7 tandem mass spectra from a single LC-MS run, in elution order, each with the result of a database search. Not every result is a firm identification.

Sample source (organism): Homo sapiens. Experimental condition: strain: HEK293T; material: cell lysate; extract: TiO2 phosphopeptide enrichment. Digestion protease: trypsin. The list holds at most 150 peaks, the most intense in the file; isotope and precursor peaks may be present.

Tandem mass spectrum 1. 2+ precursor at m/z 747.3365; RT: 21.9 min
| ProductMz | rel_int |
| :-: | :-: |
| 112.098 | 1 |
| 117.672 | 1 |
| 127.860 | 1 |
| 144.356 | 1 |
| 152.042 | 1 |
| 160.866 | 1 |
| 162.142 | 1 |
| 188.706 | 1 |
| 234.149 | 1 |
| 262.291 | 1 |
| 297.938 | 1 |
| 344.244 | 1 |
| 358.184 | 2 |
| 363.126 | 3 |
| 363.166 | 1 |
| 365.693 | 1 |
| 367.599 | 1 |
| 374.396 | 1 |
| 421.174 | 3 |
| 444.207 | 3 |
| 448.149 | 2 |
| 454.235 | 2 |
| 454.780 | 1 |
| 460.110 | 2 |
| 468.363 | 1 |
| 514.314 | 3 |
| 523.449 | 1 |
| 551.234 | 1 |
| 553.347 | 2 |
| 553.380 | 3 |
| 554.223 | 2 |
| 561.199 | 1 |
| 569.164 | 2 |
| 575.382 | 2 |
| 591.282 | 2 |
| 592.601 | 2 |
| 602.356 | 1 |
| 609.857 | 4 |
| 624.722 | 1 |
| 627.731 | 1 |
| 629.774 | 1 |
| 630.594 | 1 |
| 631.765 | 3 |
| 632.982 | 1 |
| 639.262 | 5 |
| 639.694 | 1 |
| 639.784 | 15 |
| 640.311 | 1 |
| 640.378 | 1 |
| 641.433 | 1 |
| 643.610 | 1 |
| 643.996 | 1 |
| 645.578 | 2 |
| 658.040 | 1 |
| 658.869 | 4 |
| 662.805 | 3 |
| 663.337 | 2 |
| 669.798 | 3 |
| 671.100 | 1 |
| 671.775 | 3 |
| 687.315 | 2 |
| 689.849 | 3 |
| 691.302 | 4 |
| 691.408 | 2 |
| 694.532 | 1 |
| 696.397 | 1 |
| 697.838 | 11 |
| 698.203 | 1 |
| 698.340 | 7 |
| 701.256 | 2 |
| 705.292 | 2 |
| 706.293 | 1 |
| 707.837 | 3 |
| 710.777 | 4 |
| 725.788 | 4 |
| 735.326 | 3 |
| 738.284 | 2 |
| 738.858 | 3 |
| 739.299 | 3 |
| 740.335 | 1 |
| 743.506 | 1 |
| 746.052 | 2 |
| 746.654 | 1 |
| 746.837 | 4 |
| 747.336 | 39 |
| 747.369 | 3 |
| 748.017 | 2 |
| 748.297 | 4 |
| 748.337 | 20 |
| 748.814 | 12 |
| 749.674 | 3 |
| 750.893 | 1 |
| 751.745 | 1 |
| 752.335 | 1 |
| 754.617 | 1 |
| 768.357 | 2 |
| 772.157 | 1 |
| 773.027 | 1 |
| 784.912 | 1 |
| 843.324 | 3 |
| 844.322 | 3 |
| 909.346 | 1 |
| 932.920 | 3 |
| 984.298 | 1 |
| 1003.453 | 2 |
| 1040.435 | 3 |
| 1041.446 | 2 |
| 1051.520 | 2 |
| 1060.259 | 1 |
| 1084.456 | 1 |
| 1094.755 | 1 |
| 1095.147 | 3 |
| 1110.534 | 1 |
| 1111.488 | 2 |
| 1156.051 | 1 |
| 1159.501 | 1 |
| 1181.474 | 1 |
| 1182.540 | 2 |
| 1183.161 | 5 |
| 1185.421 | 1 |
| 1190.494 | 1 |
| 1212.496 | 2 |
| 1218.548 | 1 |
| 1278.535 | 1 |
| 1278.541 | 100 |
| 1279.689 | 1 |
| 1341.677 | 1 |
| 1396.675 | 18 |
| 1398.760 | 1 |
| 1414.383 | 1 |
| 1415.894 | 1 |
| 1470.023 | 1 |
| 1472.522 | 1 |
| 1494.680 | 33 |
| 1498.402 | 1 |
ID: SKPPYTDY(ph)VSTR (low); or SKPPYTDYVS(ph)TR (very low); or SKPPY(ph)TDYVSTR (very low)
Positional isomers that this scan does not fully resolve.
Ions assigned under the best match: int(TDY(ph)) 460.110; y10²⁺ 639.784; y5 705.292; y5 13C 706.293; p²⁺ 747.336; y8 1084.456; y9 1181.474; y10 1278.541

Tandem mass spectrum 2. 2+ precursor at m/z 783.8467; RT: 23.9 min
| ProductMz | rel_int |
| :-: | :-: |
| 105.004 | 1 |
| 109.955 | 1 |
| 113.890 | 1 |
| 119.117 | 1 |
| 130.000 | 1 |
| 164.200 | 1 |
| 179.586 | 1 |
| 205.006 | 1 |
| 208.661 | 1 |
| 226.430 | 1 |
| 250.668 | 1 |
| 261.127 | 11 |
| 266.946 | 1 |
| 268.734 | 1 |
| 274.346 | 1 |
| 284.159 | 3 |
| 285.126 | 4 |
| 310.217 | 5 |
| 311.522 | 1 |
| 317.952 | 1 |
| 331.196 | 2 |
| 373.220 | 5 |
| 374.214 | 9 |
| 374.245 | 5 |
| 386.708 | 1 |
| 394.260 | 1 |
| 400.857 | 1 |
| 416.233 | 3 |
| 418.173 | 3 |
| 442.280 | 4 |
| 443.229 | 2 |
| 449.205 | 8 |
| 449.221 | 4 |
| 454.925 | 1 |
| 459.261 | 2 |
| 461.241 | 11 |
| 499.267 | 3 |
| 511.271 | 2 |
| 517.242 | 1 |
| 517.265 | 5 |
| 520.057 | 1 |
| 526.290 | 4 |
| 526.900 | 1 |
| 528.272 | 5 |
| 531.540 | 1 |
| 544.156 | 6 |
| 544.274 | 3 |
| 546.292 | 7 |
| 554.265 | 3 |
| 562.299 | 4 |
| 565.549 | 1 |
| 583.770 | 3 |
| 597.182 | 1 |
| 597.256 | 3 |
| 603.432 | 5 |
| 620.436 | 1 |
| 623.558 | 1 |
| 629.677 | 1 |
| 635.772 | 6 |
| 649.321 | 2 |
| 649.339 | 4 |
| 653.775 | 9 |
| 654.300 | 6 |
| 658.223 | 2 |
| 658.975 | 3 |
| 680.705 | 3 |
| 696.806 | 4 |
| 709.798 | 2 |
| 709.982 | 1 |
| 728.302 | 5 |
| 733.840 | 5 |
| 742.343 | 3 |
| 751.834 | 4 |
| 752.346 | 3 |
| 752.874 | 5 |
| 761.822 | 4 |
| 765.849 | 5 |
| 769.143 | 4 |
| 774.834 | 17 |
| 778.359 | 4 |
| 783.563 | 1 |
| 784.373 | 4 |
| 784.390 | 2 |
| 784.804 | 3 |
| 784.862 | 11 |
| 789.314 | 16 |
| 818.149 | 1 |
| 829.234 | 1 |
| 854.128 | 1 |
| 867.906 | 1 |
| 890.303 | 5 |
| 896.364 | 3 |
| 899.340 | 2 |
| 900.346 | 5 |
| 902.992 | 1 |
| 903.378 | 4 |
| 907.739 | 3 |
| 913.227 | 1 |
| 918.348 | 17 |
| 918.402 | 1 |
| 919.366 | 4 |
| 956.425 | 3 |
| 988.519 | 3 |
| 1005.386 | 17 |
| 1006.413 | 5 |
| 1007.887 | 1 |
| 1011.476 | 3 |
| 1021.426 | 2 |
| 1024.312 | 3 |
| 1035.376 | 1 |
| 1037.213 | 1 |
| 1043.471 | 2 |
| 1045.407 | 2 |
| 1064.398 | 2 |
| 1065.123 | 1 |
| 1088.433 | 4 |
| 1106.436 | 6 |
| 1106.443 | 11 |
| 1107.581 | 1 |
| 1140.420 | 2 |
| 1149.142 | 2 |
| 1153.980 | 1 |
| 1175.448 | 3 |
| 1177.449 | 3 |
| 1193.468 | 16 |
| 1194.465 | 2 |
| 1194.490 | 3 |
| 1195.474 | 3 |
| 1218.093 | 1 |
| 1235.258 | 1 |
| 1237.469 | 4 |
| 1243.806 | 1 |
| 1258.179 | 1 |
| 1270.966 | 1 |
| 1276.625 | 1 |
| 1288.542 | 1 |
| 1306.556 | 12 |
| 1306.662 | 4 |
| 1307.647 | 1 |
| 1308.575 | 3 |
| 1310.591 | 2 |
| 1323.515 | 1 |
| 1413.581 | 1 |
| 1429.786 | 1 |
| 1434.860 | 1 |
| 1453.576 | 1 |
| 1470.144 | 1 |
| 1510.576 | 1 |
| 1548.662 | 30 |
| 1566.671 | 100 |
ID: LM(ox)LSTSEY(ph)SQSPK (very high)
Elemental formula: C63H104N15O27PS | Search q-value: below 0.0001 | From protein: TP53-binding protein 1 (TP53BP1, Q12888)
Ions assigned: b2 261.127; y3 331.196; b3 374.214; b4-H2O 443.229; int(M(ox)LST) 449.205; y4 459.261; b4 461.241; y5-H2O 528.272; b5-H2O 544.274; y5 546.292; b5 562.299; b6 649.321; y11²⁺ 653.775; p-H2O²⁺ 774.834; b7 778.359; y6 789.314; y7-H2O 900.346; y7 918.348; y8 1005.386; y9-H2O 1088.433; y9 1106.443; y10-H2O 1175.448; y10 1193.468; y10 13C 1194.465; y11-H2O 1288.542; y11 1306.556; b11 1323.515; y12 1453.576; p 1566.671

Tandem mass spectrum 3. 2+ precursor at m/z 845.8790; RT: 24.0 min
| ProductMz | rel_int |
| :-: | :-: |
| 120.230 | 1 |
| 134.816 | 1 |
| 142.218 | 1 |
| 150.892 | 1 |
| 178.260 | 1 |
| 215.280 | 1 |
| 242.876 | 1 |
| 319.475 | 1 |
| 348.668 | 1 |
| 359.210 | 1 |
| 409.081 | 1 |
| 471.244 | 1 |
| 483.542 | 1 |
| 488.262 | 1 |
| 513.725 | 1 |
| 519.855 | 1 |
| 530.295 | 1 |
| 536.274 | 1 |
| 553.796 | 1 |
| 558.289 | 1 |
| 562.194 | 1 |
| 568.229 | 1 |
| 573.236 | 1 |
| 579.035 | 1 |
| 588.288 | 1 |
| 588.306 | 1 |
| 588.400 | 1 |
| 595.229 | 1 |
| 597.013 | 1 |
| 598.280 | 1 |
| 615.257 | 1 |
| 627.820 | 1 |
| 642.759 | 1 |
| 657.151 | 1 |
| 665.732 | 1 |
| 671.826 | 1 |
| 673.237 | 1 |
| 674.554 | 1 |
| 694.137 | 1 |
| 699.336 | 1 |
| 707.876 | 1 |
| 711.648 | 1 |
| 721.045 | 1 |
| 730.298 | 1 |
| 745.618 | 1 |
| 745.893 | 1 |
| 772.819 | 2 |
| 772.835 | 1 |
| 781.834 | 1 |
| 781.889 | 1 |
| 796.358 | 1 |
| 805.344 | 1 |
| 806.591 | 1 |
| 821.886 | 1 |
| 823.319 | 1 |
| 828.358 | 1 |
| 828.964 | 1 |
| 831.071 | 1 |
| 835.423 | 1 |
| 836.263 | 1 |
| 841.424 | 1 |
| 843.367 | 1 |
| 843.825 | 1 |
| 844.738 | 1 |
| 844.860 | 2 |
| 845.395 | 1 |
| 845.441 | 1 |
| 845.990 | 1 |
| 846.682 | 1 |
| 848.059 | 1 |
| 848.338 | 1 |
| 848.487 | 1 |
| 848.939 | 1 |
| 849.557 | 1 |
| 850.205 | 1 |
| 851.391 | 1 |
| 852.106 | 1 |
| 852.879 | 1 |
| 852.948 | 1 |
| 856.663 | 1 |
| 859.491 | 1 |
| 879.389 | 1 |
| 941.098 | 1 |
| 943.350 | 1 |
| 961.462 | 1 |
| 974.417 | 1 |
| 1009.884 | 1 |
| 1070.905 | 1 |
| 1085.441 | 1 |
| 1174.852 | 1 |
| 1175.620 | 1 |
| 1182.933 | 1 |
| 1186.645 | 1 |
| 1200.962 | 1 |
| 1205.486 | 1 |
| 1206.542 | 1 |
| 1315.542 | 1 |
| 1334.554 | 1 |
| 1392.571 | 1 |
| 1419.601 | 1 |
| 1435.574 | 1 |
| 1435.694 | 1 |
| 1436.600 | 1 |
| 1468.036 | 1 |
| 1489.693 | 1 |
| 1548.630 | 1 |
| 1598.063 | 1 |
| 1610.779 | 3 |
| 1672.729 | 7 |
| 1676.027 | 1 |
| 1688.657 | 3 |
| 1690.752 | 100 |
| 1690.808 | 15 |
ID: KQTETEMLY(ph)GSAPR (very low); or KQTETEMLYGS(ph)APR (very low)
Positional isomers that this scan does not fully resolve.
Ions assigned under the best match: b5 588.306; b6-H2O 699.336; y6 730.298; y13-H2O²⁺ 772.819; y13²⁺ 781.834; y7 843.367; b8 961.462; y8 974.417; y9-H2O 1085.441; y11-H2O 1315.542; b12 1419.601; p 1690.752

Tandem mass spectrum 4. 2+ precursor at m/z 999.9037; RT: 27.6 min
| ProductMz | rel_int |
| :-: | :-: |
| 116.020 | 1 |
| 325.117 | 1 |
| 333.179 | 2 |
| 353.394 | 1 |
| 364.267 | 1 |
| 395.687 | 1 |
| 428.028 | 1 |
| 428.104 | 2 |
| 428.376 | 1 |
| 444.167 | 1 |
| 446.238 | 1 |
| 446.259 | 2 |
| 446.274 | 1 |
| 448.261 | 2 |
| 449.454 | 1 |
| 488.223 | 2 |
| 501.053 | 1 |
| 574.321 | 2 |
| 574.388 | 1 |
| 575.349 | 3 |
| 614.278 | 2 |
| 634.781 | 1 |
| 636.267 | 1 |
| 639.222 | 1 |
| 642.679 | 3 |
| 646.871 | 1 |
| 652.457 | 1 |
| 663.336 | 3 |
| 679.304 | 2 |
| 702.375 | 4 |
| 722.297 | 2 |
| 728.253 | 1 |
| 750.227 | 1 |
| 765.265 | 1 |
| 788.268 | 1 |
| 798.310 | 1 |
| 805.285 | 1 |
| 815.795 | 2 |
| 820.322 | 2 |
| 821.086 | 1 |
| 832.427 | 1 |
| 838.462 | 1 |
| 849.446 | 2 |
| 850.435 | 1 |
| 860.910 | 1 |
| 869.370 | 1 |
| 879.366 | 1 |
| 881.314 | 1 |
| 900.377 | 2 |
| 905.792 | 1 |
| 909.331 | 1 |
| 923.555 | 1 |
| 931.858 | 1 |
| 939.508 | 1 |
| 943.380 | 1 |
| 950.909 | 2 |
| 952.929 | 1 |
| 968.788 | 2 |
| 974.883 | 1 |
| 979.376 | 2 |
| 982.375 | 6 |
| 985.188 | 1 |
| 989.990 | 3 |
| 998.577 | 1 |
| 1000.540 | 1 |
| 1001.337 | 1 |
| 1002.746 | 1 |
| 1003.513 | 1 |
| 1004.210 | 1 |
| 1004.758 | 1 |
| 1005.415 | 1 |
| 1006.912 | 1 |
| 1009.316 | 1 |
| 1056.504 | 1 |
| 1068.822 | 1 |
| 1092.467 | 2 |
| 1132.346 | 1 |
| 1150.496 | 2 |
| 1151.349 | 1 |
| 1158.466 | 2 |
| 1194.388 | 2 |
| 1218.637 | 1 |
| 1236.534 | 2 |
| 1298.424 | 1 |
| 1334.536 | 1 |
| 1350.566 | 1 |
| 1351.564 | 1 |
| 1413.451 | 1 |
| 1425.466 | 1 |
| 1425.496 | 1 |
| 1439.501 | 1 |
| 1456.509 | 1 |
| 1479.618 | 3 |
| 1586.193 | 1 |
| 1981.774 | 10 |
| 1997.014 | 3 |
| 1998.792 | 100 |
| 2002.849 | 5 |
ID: NSSAC(cam)ENSGY(ph)FQQLEGK (high)
Elemental formula: C79H120N23O34PS | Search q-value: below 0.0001 | From protein: 7-methylguanosine phosphate-specific 5'-nucleotidase (NT5C3B, Q969T7)
Ions assigned: y3 333.179; y4 446.259; y5 574.321; y6 702.375; y13²⁺ 820.322; y7-NH3 832.427; y7 849.446; p-H3PO4²⁺ 950.909; y8 1092.467; b10-H2O 1132.346; y10 1236.534; y11 1350.566; y11 13C 1351.564; b12 1425.466; y12 1479.618; p 1998.792

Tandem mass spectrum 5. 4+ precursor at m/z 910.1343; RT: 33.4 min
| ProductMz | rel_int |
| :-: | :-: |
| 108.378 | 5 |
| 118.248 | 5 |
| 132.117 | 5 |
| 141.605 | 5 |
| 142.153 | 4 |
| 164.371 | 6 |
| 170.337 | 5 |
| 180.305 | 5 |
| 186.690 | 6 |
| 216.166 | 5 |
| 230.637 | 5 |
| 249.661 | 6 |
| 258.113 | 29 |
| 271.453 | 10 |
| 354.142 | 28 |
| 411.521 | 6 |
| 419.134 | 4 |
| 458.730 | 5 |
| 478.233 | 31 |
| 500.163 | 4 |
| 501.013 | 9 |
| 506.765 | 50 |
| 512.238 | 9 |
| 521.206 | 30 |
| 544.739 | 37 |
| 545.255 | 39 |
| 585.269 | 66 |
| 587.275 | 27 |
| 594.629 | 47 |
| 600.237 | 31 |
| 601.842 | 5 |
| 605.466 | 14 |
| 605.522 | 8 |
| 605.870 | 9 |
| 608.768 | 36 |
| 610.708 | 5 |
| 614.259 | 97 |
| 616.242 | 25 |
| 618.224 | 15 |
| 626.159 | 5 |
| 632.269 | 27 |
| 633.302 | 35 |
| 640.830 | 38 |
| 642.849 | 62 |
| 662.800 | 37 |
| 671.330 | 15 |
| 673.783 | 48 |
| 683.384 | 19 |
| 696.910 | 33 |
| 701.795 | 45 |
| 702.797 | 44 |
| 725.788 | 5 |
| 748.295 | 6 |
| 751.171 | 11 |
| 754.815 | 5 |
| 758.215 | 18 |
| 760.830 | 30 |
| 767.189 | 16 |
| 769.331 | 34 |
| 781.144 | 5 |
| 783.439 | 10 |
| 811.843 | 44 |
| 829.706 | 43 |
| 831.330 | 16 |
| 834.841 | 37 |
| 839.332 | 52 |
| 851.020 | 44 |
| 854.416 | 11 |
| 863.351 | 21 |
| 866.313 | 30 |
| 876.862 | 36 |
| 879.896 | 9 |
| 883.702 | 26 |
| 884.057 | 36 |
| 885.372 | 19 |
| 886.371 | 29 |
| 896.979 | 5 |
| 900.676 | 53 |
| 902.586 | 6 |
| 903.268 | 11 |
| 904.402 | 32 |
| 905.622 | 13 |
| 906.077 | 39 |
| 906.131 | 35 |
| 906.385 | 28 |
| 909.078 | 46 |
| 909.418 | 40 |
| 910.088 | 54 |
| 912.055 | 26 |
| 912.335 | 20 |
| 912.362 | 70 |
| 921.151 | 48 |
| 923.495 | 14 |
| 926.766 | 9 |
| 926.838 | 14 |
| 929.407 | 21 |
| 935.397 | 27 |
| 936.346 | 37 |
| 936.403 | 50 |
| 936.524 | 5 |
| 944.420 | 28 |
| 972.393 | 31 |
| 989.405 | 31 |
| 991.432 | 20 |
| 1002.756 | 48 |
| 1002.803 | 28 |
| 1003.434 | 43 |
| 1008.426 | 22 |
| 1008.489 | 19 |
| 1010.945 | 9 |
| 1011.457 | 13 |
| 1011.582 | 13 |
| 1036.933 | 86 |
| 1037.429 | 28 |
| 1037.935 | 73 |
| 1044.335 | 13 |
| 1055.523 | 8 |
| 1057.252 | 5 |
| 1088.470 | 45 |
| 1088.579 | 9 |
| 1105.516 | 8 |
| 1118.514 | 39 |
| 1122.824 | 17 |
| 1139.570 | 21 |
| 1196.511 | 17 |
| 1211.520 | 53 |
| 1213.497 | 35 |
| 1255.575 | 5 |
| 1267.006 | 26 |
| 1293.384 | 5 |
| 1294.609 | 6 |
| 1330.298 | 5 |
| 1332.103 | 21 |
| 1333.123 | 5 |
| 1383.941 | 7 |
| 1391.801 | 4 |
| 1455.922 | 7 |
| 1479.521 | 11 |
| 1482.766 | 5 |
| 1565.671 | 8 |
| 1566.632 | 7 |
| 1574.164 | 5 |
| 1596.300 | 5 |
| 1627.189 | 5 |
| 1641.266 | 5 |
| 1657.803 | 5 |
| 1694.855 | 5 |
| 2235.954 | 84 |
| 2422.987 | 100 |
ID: QGSGSSQPMEVQEGYGFGSGDDPY(ph)SSAEPHVSGVK (high)
Elemental formula: C150H222N41O61PS | From protein: Transcription intermediary factor 1-beta (TRIM28, Q13263)
Ions assigned: int(PMEVQ) 585.269; b7-H2O 614.259; b7 632.269; y25³⁺ 883.702; p-H2O⁴⁺ 905.622; y17²⁺ 906.385; y9 923.495; b10-NH3 972.393; b10 989.405; y28³⁺ 1002.756; y19²⁺ 1008.426; y20²⁺ 1036.933; y20²⁺ 13C 1037.429; b11 1088.470; y23²⁺ 1211.520; y24-NH3²⁺ 1267.006; b15 1565.671; b30-NH3²⁺ 1566.632; y21 2235.954

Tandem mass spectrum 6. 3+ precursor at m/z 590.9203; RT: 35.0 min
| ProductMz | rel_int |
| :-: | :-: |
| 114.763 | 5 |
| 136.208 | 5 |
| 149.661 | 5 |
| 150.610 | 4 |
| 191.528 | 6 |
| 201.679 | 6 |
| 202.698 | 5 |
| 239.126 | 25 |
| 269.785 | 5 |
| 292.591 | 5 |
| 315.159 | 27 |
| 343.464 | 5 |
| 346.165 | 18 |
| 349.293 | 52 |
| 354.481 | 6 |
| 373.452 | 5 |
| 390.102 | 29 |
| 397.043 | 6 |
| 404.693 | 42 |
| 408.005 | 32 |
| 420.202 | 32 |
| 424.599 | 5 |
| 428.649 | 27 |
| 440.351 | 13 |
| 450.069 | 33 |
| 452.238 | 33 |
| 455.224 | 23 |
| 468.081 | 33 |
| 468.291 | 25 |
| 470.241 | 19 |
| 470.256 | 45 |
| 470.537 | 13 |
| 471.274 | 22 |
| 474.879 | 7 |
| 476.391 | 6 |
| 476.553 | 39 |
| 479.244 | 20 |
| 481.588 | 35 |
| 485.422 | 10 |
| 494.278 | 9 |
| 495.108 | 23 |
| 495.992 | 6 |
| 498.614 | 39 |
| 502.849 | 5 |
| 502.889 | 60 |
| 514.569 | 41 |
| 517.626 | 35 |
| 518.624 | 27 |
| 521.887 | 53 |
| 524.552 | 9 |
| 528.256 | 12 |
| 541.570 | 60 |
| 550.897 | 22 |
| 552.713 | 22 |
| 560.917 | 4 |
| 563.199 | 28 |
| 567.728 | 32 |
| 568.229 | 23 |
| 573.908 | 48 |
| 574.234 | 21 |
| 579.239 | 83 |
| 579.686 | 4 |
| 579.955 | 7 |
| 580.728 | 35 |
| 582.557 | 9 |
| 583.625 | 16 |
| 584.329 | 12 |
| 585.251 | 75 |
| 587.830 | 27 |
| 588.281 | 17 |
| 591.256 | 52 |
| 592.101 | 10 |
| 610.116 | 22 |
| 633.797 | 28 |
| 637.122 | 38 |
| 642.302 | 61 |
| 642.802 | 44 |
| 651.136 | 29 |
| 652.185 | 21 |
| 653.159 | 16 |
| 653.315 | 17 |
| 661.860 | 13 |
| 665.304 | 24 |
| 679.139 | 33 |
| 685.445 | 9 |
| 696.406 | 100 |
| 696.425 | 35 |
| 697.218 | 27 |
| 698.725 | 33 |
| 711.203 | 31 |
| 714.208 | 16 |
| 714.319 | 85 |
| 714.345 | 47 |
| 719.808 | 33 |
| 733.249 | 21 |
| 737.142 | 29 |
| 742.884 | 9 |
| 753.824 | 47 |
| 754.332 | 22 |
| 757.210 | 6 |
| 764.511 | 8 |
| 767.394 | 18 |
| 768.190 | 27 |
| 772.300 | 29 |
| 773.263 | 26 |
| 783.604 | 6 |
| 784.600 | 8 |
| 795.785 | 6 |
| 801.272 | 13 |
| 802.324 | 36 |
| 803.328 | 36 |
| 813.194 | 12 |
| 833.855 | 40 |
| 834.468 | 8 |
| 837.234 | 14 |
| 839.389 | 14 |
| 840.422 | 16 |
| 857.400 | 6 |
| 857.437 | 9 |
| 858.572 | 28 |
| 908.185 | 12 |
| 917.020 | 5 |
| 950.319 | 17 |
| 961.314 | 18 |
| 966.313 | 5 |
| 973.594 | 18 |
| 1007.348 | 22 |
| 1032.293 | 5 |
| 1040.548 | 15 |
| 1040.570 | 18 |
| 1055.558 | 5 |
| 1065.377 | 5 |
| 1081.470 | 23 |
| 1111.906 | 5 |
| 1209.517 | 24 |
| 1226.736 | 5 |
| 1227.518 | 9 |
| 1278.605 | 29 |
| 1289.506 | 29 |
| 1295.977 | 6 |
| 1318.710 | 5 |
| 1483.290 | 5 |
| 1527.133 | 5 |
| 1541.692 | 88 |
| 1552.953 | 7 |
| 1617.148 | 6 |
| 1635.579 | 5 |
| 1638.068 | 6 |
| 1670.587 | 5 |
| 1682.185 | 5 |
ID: DNNGSY(ph)ALC(cam)LLHEGK (very high)
Elemental formula: C71H112N21O28PS | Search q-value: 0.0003 | From protein: Tyrosine-protein kinase SYK (SYK, P43405)
Ions assigned: y7-NH3²⁺ 420.202; y4 470.241; y12³⁺ 476.553; y13³⁺ 514.569; p-NH3³⁺ 585.251; y10-NH3²⁺ 633.797; y10²⁺ 642.302; y10²⁺ 13C 642.802; y6 696.406; y12²⁺ 714.319; b12²⁺ 719.808; y9 1040.548; y13 1541.692

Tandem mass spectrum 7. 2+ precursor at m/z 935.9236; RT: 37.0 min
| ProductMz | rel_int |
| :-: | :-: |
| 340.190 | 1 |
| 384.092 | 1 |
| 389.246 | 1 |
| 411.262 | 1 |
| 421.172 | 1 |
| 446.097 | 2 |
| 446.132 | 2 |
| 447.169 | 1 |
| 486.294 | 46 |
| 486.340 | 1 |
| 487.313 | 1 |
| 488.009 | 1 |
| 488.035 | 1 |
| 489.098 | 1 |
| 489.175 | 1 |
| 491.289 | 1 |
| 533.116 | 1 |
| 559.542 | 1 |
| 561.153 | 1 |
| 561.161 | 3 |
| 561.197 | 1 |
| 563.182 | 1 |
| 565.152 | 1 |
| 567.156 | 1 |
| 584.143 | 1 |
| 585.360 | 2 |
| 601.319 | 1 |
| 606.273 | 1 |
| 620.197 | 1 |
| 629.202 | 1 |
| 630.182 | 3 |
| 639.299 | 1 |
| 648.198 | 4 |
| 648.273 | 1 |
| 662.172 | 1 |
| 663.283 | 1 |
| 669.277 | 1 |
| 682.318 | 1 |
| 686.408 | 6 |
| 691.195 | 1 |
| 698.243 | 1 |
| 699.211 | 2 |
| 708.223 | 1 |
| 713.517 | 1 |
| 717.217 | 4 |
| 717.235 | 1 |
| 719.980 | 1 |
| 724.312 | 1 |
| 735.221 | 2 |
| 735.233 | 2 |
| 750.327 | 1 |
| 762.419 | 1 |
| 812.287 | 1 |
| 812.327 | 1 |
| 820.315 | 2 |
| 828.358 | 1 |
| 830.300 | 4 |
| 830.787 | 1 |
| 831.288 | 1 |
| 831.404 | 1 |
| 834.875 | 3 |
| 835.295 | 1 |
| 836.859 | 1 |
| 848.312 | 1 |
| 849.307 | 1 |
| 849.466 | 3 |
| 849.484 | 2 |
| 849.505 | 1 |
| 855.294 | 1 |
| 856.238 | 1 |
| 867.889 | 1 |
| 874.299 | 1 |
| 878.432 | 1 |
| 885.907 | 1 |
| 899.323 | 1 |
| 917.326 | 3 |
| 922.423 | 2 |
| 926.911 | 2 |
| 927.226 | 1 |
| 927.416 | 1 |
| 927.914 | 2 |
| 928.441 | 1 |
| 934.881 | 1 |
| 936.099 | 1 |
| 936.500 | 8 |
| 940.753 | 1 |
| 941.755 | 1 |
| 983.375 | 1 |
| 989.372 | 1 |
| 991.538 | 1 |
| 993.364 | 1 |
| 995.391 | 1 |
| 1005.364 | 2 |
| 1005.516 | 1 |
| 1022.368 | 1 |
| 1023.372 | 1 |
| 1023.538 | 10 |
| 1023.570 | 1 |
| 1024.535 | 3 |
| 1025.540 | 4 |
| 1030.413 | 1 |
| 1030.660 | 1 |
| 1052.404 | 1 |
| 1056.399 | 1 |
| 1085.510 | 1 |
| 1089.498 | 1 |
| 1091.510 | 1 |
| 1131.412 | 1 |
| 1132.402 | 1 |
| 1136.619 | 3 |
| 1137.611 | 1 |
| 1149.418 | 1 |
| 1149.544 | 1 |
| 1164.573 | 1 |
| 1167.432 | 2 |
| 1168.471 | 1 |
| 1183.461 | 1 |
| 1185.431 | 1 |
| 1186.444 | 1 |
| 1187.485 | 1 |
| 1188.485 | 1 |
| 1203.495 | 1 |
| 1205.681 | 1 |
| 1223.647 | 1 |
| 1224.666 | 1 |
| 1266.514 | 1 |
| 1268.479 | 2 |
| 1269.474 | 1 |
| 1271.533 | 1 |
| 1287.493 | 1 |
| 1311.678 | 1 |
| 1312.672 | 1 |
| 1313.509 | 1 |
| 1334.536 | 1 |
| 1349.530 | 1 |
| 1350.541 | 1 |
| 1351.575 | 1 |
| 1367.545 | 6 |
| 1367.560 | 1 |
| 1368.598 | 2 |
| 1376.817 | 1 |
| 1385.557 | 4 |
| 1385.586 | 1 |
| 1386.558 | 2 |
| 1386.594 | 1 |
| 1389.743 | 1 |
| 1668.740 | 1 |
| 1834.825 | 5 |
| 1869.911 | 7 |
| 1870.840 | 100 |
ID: TTY(ph)DSSLSSYTVPLEK (very high)
Elemental formula: C79H124N17O33P | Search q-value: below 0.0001 | From protein: Ataxin-2-like protein (ATXN2L, Q8WWM7)
Ions assigned: int(PLE) 340.190; y3 389.246; int(TVPL) 411.262; int(Y(ph)DS) 446.097; b3 446.132; y4 486.294; b4 561.161; y5 585.360; a5 620.197; b5-H2O 630.182; b5 648.198; y6 686.408; b6-H2O 717.217; b6 735.221; a7 820.315; b7-H2O 830.300; y14²⁺ 834.875; b7 848.312; y7 849.466; b8-H2O 917.326; p-H2O²⁺ 926.911; p-H2O²⁺ 13C 927.416; p-H2O²⁺ 13C2 927.914; y9-H2O 1005.516; b9 1022.368; b9 13C 1023.372; y9 1023.538; y9 13C 1024.535; y10 1136.619; b10-H2O 1167.432; b10 1185.431; b10 13C 1186.444; y11 1223.647; b11-H2O 1268.479; b11-H2O 13C 1269.474; b12-H2O 1367.545; b12 1385.557; b12 13C 1386.558; y14 1668.740; p 1870.840